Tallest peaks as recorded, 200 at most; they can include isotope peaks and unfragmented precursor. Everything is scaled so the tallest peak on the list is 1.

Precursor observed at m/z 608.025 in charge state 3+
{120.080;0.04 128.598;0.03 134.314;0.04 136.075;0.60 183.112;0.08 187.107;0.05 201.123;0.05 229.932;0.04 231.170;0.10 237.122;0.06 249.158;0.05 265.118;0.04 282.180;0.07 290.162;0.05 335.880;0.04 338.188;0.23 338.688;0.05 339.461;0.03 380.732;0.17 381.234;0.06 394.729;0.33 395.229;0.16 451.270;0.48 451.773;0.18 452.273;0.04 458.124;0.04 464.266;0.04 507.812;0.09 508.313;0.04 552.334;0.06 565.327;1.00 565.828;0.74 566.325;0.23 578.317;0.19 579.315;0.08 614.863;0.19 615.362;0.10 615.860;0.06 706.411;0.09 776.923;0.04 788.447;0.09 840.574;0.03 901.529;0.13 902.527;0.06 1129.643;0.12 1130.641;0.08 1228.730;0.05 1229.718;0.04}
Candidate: RVHANPLLIDVVTYLV (confidence 0.99)
Modifications: none; Elemental formula: C85H140N22O22; Monoisotopic mass: 1821.0513 Da; Explained intensity: 89%; Bond coverage: 9 of 15; Protein: Apolipoprotein B-100 (APOB, P04114); Protein positions: 400-415; Taxon: Homo sapiens; Order not shown by the fragments: R1-A4, V12-Y14, L15-V16
Peak assignments: b10++ (565.327); b10++ M+1 (565.828); immonium Y (136.075); b8++ (451.270); b7++ (394.729); b6++ (338.188); b10++ M+2 (566.325); b11++ (614.863); b5 (578.317); b8++ M+1 (451.773); b7++ M+1 (395.229); b8 (901.529); b10 (1129.643); b11++ M+1 (615.362); y2 (231.170); b9++ (507.812); b13-NH3++ (706.411); b7 (788.447); b5 M+1 (579.315); internal VT-H2O (183.112); b10 M+1 (1130.641); b8 M+1 (902.527); internal PLLID (552.334); b11++ M+2 (615.860); internal TY-CO (237.122); internal VT (201.123); b6++ M+1 (338.688); b11 (1228.730); b2-NH3++ (120.080); b8++ M+2 (452.273); b9++ M+1 (508.313); b4 (464.266); internal TY (265.118)

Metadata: The biological material was derived from Homo sapiens. Sample details: material: L-PRF conditioned medium; extract: conditioned medium, 3 kDa ultrafiltration. Proteins were proteolysed with trypsin. MS2 spectra: HCD, acquired on LTQ Orbitrap Elite.